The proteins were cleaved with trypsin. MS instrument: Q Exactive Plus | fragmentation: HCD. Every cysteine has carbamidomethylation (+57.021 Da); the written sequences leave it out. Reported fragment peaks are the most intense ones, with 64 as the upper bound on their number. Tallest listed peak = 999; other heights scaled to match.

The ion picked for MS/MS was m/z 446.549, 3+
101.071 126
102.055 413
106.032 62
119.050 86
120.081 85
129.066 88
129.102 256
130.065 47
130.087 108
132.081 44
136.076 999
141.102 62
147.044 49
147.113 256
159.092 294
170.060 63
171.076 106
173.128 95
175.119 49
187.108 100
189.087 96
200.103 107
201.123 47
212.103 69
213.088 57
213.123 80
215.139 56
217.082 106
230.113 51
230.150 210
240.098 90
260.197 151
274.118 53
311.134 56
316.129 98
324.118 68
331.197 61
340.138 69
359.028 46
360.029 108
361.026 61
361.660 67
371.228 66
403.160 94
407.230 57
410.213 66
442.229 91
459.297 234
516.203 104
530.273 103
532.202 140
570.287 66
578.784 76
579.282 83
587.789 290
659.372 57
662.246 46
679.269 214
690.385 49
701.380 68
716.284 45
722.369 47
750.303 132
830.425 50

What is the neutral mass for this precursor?
That works out to 1336.625 Da: (m/z − 1.00728) × 3.

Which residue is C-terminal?
Lysine, i.e. K.

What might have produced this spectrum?
  YDREDAEAQLK (99%)

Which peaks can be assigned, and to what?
{"101.071": "imm Q", "102.055": "imm E", "129.102": "y1-H2O", "130.087": "y1-NH3", "136.076": "imm Y", "147.113": "y1", "200.103": "AQ internal", "230.150": "y4^2", "260.197": "y2", "340.138": "b5^2", "371.228": "y3-NH3", "442.229": "EAQL internal", "459.297": "y4", "516.203": "DRED internal", "530.273": "y9^2", "578.784": "y10-H2O^2", "579.282": "y10-H2O^2 iso1", "587.789": "y10^2", "659.372": "y6", "662.246": "b5-NH3", "679.269": "b5", "750.303": "b6"}

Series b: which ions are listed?
b5 and b6.

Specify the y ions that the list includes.
y1, y2, y4, y6, y9 and y10.